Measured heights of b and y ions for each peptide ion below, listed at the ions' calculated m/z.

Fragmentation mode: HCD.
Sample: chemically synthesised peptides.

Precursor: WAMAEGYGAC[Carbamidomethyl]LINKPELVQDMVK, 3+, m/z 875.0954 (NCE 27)
147.113 81 y1
246.181 48 y2
258.124 999 b2
377.222 81 y3
389.164 387 b3
460.201 129 b4
492.249 64 y4
529.781 48 y9^2
589.244 113 b5
593.829 32 y10^2
620.307 81 y5
646.265 48 b6
650.850 64 y11^2
707.392 48 y12^2
719.376 64 y6
763.934 48 y13^2
809.329 48 b7
843.950 129 y14^2
879.468 97 y15^2
907.979 516 y16^2
961.502 32 y8
989.510 242 y17^2
1018.021 935 y18^2
1058.555 467 y9
1082.542 596 y19^2
1118.061 677 y20^2
1183.581 822 y21^2
1186.650 64 y10
1219.100 242 y22^2
1300.693 177 y11
1413.777 64 y12
1526.861 16 y13

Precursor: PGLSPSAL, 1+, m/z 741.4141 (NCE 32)
132.102 20 y1
155.081 180 b2
203.139 40 y2
268.166 180 b3
290.171 90 y3
355.198 430 b4
387.224 999 y4
452.250 90 b5
474.256 250 y5
539.282 70 b6
610.320 140 b7

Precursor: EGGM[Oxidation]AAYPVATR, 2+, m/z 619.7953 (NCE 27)
175.119 20 y1
244.093 30 b3
276.167 40 y2
347.204 90 y3
391.128 60 b4
446.272 20 y4
462.165 50 b5
498.253 30 y9^2
533.202 70 b6
543.325 999 y5
696.266 50 b7
706.388 619 y6
777.425 460 y7
848.462 360 y8
995.498 10 y9
1052.519 10 y10

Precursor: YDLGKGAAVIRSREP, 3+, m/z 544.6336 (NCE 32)
116.071 20 y1
279.098 280 b2
392.182 20 b3
449.203 10 b4
464.272 10 y8^2
488.246 20 y4
499.791 30 y9^2
528.301 589 y10^2
572.827 10 b11^2
592.349 220 y11^2
620.860 999 y12^2
677.402 460 y13^2
734.915 220 y14^2

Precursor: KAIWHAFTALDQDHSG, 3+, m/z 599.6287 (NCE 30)
163.071 138 y2
200.139 155 b2
300.130 396 y3
313.223 69 b3
318.684 999 b5^2
354.203 689 b6^2
386.167 86 y7^2
415.157 224 y4
427.737 327 b7^2
472.209 52 y9^2
478.261 413 b8^2
499.303 103 b4
513.780 396 b9^2
543.216 276 y5
545.744 52 y10^2
570.322 172 b10^2
581.262 86 y11^2
627.835 138 b11^2
636.362 396 b5
649.792 241 y12^2
658.243 844 y6
707.399 327 b6
742.831 155 y13^2
749.378 86 b13^2
771.327 603 y7
799.373 121 y14^2
834.892 327 y15^2
842.364 620 y8
854.467 155 b7
943.412 620 y9
1026.552 103 b9
1090.480 310 y10
1161.517 172 y11
1298.576 34 y12

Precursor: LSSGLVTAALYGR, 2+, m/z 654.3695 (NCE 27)
175.119 20 y1
201.123 130 b2
232.140 80 y2
345.177 190 b4
395.204 140 y3
425.743 10 y8^2
458.261 180 b5
508.288 140 y4
554.311 20 y11^2
557.329 100 b6
579.325 270 y5
597.828 10 y12^2
650.362 320 y6
658.377 30 b7
729.414 20 b8
751.410 999 y7
800.451 20 b9
850.478 719 y8
963.562 90 y9
1020.584 130 y10
1107.616 200 y11
1194.648 70 y12

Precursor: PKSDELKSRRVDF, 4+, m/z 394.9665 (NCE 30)
166.086 146 y1
214.611 146 b4^2
226.155 173 b2
279.132 27 b5^2
281.113 40 y2
340.870 306 y8^3
390.212 306 y6^2
422.226 53 y10^3
428.214 160 b4
432.918 27 b11^3
451.237 213 y11^3
454.259 999 y7^2
471.260 53 b12^3
493.935 373 y12^3
510.801 453 y8^2
536.283 40 y4
557.257 133 b5
575.322 453 y9^2
632.836 373 y10^2
676.352 866 y11^2

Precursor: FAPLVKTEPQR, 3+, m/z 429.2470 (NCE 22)
219.113 132 b2
400.230 48 y3
429.250 96 b4
485.788 60 y8^2
534.314 999 y9^2
569.833 60 y10^2
630.321 48 y5
758.416 24 y6
857.484 24 y7

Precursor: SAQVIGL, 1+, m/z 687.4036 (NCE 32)
159.076 120 b2
189.123 20 y2
287.135 999 b3
302.207 40 y3
386.203 739 b4
401.276 10 y4
499.287 80 b5
556.309 30 b6

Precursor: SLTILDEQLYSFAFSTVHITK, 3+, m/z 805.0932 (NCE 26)
147.113 150 y1
201.123 649 b2
248.160 150 y2
302.171 599 b3
415.255 150 b4
498.303 150 y4
619.332 100 y11^2
785.452 150 y7
932.520 400 y8
943.470 450 y16^2
1000.012 999 y17^2
1003.557 450 y9
1056.554 150 y18^2
1107.078 150 y19^2
1150.625 100 y10
1237.658 350 y11